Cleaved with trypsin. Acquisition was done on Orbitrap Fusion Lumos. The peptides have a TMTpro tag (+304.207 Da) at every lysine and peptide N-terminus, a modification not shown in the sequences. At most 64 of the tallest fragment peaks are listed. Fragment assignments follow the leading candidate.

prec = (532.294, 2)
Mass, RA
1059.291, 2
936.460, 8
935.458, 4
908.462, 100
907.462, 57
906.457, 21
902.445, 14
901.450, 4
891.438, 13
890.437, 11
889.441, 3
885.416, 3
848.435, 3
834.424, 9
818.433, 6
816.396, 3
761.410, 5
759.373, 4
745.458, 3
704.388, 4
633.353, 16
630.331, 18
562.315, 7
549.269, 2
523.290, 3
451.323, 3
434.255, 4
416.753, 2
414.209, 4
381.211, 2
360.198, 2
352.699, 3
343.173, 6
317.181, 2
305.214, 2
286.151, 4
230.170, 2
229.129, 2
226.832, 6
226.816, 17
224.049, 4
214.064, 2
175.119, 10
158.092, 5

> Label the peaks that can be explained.
y1 = 175.119 | y4 = 360.198 | y8 = 630.331 | b1 = 434.255 | b3 = 562.315 | b4 = 633.353 | b5 = 704.388 | b6 = 761.410 | b7 = 818.433 | y1-NH3 = 158.092 | y2-NH3 = 229.129 | y3-NH3 = 286.151 | y4-NH3 = 343.173 | y5-NH3 = 414.209 | parent-H2O++ = 523.290 | intact tag = 305.214

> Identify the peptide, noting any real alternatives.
{"EGAAAGGAR": "99%"}

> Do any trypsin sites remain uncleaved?
None present.

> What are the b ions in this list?
b1, b3, b4, b5, b6 and b7.

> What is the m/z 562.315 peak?
mz=562.315; ion=b3; description=the first 3 residues (EGA), charge 1+